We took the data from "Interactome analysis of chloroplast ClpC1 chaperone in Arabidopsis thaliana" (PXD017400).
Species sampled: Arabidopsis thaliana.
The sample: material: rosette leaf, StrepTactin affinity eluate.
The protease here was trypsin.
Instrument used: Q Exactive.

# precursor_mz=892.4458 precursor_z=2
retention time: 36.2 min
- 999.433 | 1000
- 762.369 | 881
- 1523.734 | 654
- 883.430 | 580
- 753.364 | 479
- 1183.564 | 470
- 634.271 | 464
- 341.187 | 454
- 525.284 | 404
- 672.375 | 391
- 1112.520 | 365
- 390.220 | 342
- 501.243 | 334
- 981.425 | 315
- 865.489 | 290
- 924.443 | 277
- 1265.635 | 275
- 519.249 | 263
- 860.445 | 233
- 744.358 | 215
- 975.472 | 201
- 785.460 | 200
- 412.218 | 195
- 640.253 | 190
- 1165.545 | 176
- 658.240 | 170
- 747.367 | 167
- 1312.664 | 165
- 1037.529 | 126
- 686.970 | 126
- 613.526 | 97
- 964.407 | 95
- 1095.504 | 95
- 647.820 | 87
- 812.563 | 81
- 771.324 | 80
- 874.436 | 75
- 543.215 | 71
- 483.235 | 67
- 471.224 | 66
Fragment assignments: {"519.249": "y5", "747.367": "y7 +ID", "860.445": "y8 +L", "999.433": "y9 +D(al)", "1112.520": "y10 +I", "1183.564": "y11 +A", "1523.734": "y14 +PDK", "762.369": "y14^2", "672.375": "b6", "785.460": "b7 +I", "924.443": "b8 +D(al)", "1037.529": "b9 +L", "1265.635": "b11 +ID", "501.243": "y5-H2O", "981.425": "y9-H2O", "1095.504": "y10-NH3", "1165.545": "y11-H2O", "647.820": "y12-NH3^2", "753.364": "b14-NH3^2", "412.218": "int. PDKA"}
Candidate sequences:
  FLPDKAIDLIDEAGSR plus an aluminium ion in place of three protons (+23.958 Da), site not determined, fairly high
Neutral mass: 1782.877 Da